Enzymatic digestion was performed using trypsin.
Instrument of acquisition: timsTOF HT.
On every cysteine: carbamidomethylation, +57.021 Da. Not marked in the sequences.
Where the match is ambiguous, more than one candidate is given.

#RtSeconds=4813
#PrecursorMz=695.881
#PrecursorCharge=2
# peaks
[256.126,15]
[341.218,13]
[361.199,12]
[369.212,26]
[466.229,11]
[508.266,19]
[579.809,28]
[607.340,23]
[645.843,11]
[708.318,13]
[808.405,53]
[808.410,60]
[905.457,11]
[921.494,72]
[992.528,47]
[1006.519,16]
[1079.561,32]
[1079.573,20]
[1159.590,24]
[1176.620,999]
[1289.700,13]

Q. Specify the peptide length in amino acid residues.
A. Peptide length = 12 residues.

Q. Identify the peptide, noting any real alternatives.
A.
- TIPSAINSVFWR [99%]

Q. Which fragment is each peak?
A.
  361.199 y2
  369.212 internal IPSA
  508.266 y3
  579.809 y10-H2O++
  607.340 y4
  808.410 y6
  921.494 y7
  992.528 y8
  1079.561 y9
  1159.590 y10-NH3
  1176.620 y10
  1289.700 y11